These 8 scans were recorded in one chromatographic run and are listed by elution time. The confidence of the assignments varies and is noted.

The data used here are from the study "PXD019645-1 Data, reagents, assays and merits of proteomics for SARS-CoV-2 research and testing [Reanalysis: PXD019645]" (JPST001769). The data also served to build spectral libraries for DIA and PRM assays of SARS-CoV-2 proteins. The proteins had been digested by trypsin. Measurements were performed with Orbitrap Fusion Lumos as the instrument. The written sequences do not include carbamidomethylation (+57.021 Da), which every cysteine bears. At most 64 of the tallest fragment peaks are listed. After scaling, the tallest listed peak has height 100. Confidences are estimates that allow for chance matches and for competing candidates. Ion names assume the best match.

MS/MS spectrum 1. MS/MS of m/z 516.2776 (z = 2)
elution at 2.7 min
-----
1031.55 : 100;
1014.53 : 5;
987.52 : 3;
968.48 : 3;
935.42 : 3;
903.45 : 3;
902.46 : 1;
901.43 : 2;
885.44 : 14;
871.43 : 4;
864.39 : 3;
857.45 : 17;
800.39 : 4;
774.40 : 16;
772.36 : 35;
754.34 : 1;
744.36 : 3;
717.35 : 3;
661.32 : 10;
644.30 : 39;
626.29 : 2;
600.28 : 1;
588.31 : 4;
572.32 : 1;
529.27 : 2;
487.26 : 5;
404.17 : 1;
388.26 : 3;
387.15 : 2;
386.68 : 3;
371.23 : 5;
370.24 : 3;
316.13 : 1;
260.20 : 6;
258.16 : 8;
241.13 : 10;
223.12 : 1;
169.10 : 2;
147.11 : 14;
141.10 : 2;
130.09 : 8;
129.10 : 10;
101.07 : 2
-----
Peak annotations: imm Q at 101.07, y1-H2O at 129.10, y1-NH3 at 130.09, y1 at 147.11, b2-NH3 at 241.13, b2 at 258.16, y2 at 260.20, y3-H2O at 370.24, y3-NH3 at 371.23, b7++ at 386.68, internal-PSSD at 387.15, y3 at 388.26, b5 at 529.27, b6-H2O at 626.29, b6 at 644.30, a7 at 744.36, b7-H2O at 754.34, b7 at 772.36, y7 at 774.40, a8 at 857.45, b8 at 885.44, precursor at 1031.55
Peptide: TRPSSDQLK (confidence 99%)
Molecular formula: C42H74N14O16 | Intensity explained: 83% | Measured neutral mass: 1030.541 Da

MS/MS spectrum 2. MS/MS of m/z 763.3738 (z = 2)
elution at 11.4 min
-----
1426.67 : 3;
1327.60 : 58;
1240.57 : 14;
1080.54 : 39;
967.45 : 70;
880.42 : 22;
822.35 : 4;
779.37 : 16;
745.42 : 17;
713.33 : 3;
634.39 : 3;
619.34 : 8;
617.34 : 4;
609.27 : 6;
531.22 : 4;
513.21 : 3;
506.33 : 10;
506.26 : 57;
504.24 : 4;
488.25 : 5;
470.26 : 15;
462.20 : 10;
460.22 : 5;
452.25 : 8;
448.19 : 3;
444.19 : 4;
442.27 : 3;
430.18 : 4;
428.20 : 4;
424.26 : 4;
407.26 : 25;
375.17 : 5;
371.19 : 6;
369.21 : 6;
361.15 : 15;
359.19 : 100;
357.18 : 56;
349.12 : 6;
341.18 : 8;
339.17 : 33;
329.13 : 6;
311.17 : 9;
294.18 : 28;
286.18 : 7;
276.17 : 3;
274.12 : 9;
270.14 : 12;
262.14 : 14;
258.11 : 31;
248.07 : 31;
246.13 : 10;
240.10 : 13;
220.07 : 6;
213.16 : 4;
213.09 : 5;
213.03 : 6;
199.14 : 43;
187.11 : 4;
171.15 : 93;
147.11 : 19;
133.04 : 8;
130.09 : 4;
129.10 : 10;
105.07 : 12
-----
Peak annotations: y1-H2O at 129.10, y1-NH3 at 130.09, imm C(cam) at 133.04, y1 at 147.11, a2 at 171.15, internal-VS at 187.11, b2 at 199.14, internal-PD at 213.09, internal-SC-CO at 220.07, internal-CL-CO at 246.13, internal-SC at 248.07, y2 at 262.14, internal-CL at 274.12, b3 at 286.18, y3-H2O at 341.18, internal-STC at 349.12, y3 at 359.19, internal-SCL at 361.15, internal-TCI at 375.17, b4-H2O at 428.20, internal-SCLS at 448.19, internal-VSCL at 460.22, internal-CLST at 462.20, y4-H2O at 488.25, y4 at 506.26, y5 at 619.34, y6 at 779.37, y7 at 880.42, y8 at 967.45, y9 at 1080.54, y10 at 1240.57, y11 at 1327.60, y12 at 1426.67
Peptide: VVSCLSTCIFPDK (confidence 99%)
Molecular formula: C66H108N16O21S2 | Intensity explained: 67% | Measured neutral mass: 1524.733 Da

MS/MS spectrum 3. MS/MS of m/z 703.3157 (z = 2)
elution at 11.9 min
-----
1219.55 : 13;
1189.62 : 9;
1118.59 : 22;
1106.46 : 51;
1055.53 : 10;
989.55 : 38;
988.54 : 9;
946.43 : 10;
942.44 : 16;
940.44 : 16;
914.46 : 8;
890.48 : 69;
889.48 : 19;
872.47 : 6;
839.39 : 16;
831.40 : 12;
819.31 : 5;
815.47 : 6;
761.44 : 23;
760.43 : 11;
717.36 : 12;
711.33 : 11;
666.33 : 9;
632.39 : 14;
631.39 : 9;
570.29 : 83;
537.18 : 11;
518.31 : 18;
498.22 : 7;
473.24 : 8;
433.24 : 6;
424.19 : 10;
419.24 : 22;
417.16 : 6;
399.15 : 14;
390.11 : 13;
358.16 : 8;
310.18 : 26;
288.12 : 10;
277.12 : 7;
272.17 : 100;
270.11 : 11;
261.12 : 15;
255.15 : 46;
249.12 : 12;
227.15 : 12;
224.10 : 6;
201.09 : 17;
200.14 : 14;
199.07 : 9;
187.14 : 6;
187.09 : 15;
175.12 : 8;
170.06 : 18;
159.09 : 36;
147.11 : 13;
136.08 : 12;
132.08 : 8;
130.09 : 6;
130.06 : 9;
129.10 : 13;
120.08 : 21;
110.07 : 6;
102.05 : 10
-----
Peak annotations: imm F at 120.08, y1-H2O at 129.10, y1-NH3 at 130.09, imm Y at 136.08, y1 at 147.11, imm W at 159.09, a2 at 272.17, y2 at 310.18, internal-CDN at 390.11, internal-PYY at 424.19, y3 at 473.24, internal-CDNF at 537.18, y4 at 570.29, y5 at 717.36, b6-NH3 at 819.31, y6 at 831.40, y7 at 946.43, y8 at 1106.46, y9 at 1219.55
Peptide: WICDNFPYYK (confidence 99%)
Molecular formula: C68H88N14O17S | Intensity explained: 42% | Measured neutral mass: 1404.617 Da

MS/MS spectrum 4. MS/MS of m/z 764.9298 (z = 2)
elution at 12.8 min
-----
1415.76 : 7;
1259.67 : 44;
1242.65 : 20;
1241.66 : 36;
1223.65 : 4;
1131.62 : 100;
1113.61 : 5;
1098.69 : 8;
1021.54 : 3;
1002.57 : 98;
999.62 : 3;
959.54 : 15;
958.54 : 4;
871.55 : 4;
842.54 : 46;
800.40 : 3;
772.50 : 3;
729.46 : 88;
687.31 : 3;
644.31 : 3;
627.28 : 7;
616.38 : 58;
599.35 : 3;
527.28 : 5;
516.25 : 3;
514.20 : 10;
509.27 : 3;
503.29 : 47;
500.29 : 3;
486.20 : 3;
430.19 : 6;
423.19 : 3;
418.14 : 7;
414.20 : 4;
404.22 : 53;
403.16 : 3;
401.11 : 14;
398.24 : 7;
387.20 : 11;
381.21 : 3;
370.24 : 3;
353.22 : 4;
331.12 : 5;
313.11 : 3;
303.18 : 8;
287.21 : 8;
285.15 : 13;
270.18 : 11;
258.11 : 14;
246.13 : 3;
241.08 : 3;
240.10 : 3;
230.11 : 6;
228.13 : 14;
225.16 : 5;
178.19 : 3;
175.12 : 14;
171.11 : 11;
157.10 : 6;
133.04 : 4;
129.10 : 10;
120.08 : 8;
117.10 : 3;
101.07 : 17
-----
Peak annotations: imm Q at 101.07, internal-GV-CO at 129.10, imm C(cam) at 133.04, internal-GV at 157.10, b2 at 171.11, y1 at 175.12, internal-VQ at 228.13, internal-TQ at 230.11, internal-QE-H2O at 240.10, internal-QE at 258.11, b3 at 270.18, internal-GVQ at 285.15, y2 at 303.18, a4 at 370.24, b4-NH3 at 381.21, y3-NH3 at 387.20, b4 at 398.24, internal-ECI at 403.16, y3 at 404.22, internal-GVQE at 414.20, internal-QEC at 418.14, internal-CILL at 500.29, y4 at 503.29, b5-H2O at 509.27, internal-ECIL at 516.25, b5 at 527.28, y5-NH3 at 599.35, y5 at 616.38, b6 at 687.31, y6 at 729.46, b7 at 800.40, y7 at 842.54, y8 at 1002.57, y9-H2O at 1113.61, y9 at 1131.62, y10-H2O at 1241.66, y10-NH3 at 1242.65, y10 at 1259.67, y12 at 1415.76
Peptide: LGVQECILLVTQR (confidence 99%)
Molecular formula: C66H117N19O20S | Intensity explained: 85% | Measured neutral mass: 1527.845 Da

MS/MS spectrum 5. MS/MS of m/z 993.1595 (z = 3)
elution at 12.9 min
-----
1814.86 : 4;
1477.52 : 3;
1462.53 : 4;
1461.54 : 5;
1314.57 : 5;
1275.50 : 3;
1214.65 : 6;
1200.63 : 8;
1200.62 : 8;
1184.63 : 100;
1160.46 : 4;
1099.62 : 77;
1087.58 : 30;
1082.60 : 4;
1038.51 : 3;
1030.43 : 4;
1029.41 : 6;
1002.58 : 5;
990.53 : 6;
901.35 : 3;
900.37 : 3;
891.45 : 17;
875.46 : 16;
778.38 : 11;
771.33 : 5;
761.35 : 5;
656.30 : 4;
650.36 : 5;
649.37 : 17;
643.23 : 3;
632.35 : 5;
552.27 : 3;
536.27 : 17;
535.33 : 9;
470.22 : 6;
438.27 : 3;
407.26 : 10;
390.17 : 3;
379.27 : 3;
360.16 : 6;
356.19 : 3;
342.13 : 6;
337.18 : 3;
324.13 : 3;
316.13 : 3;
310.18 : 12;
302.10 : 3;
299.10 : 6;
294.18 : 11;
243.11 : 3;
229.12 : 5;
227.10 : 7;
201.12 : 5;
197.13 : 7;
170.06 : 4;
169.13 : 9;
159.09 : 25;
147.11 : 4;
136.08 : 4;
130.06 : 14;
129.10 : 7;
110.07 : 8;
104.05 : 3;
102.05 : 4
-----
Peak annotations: imm M at 104.05, imm H at 110.07, imm Y at 136.08, a2 at 201.12, b2 at 229.12, internal-PPV at 294.18, internal-HAD at 324.13, internal-NIQ at 356.19, b3 at 360.16, internal-PVQI at 438.27, b8-H2O++ at 470.22, y8 at 1002.58, y9-NH3 at 1082.60, y9 at 1099.62, y10 at 1214.65, b11 at 1314.57
Peptide: DLMLM(ox)SHLQDNIQHADPPVQILYNR (confidence 85%)
Molecular formula: C129H205N37O40S2 | Intensity explained: 26% | Measured neutral mass: 2976.457 Da

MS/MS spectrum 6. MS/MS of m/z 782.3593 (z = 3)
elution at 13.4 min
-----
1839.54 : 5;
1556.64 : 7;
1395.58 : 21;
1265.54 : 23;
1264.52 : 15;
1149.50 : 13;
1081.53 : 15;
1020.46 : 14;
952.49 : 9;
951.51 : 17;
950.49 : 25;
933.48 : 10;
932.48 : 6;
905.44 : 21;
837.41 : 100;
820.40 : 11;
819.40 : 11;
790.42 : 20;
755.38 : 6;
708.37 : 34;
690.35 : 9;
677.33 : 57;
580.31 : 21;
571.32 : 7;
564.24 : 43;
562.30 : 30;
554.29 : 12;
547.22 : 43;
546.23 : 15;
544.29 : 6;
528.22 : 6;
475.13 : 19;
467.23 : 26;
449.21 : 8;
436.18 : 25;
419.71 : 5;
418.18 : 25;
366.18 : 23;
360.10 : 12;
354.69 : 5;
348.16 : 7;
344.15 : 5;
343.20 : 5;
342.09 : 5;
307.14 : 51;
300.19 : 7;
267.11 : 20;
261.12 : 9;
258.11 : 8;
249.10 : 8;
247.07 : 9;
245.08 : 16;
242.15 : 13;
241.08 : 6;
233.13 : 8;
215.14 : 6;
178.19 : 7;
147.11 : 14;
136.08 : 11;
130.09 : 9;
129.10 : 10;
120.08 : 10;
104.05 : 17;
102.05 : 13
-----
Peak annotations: a1 at 102.05, imm M at 104.05, y1-H2O at 129.10, y1-NH3 at 130.09, y1 at 147.11, internal-TL at 215.14, internal-LQ at 242.15, internal-DE at 245.08, internal-MD at 247.07, b2-H2O at 249.10, internal-QE at 258.11, b2 at 267.11, y2 at 307.14, internal-DED-H2O at 342.09, internal-TLQ at 343.20, b3-H2O at 348.16, b6++ at 354.69, internal-DED at 360.10, b3 at 366.18, y3-H2O at 418.18, y3 at 436.18, b4-H2O at 449.21, b4 at 467.23, internal-DEDD at 475.13, y4-H2O at 546.23, y4-NH3 at 547.22, b5-H2O at 562.30, y4 at 564.24, b5 at 580.31, y5 at 677.33, b6-H2O at 690.35, b6 at 708.37, y6 at 790.42, b7-H2O at 819.40, b7-H2O iso1 at 820.40, b7 at 837.41, y7 at 905.44, b8-H2O at 932.48, b8-NH3 at 933.48, b8 at 950.49, y8 at 1020.46, b9 at 1081.53, y9 at 1149.50, y10 at 1264.52, y11 at 1395.58
Peptide: EHVTLQELMDEDDILQECK (confidence 99%)
Molecular formula: C97H157N25O38S2 | Intensity explained: 84% | Measured neutral mass: 2344.056 Da

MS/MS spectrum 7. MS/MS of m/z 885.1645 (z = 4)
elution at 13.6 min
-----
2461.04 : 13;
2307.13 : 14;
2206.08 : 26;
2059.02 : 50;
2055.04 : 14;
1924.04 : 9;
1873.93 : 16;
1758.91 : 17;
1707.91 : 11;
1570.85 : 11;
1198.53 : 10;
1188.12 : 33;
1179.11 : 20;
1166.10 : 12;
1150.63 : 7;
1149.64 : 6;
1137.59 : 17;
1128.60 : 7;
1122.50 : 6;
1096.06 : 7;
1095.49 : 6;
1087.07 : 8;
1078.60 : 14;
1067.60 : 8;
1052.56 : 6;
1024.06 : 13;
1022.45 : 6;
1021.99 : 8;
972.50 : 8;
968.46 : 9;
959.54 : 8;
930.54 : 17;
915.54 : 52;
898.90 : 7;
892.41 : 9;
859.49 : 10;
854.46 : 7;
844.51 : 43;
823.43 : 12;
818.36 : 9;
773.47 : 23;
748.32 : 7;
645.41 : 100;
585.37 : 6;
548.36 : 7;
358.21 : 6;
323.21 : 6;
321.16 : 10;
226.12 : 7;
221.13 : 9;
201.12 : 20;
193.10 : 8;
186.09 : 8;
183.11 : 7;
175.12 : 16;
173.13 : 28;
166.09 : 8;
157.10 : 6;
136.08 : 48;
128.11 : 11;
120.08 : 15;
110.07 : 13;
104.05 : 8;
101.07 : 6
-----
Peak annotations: imm Q at 101.07, imm M at 104.05, imm H at 110.07, imm F at 120.08, imm Y at 136.08, a2 at 173.13, y1 at 175.12, b2-H2O at 183.11, b2 at 201.12, internal-QP at 226.12, y5++ at 323.21, internal-PFL at 358.21, y4 at 548.36, y5 at 645.41, y6 at 773.47, y7 at 844.51, y8 at 915.54, y9 at 1078.60, y10 at 1149.64, y19-CH4SO at 2206.08
Peptide: VTMDDFLTAHHEMGHIQYDM(ox)AYAAQPFLLR (confidence 40%); else VTMDDFLTAHHEM(ox)GHIQYDMAYAAQPFLLR (confidence 30%); else VTM(ox)DDFLTAHHEMGHIQYDMAYAAQPFLLR (confidence 20%)
The doubt is over which residue is modified.
Measured neutral mass: 3536.629 Da

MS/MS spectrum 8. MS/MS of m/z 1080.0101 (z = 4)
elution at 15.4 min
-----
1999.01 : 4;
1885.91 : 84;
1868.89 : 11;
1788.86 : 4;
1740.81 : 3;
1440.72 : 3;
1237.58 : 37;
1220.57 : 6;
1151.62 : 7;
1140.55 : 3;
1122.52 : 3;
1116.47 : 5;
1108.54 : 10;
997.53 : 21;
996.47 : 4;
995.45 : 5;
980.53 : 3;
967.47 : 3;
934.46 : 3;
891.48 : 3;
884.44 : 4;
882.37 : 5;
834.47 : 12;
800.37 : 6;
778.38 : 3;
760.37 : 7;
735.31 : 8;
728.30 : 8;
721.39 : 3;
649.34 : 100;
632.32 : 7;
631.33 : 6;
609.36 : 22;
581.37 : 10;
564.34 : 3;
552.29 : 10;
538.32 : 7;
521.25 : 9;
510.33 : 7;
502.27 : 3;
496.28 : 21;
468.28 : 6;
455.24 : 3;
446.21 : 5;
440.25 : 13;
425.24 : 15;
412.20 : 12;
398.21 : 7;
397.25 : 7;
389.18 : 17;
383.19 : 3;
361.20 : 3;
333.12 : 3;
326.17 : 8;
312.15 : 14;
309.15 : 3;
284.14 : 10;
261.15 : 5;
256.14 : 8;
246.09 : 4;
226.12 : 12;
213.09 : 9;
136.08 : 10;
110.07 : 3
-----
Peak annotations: imm H at 110.07, imm Y at 136.08, internal-PD at 213.09, internal-PQ at 226.12, internal-MN at 246.09, y2 at 261.15, internal-PPN at 309.15, internal-PDV at 312.15, b3 at 326.17, internal-SMN at 333.12, internal-PQY at 389.18, a4 at 397.25, y3 at 398.21, internal-PWQ at 412.20, b4 at 425.24, internal-PPNH at 446.21, y4 at 455.24, internal-PDVLA at 496.28, a5 at 510.33, b5 at 538.32, y5 at 552.29, a6 at 581.37, b6 at 609.36, y6-NH3 at 632.32, y6 at 649.34, internal-PWQSND at 728.30, y7-H2O at 760.37, y7 at 778.38, internal-PQYPWQ at 800.37, b8 at 834.47, y17-H2O++ at 934.46, b9 at 997.53, y10 at 1151.62, y13 at 1440.72, y16 at 1788.86, y17-NH3 at 1868.89, y17 at 1885.91, y18 at 1999.01
Peptide: LPDVLAPQYPWQSNDMSMNMLPPNHSSDFLLEPPGHNK (confidence 90%)
Molecular formula: C192H286N50O58S3 | Intensity explained: 74% | Measured neutral mass: 4316.011 Da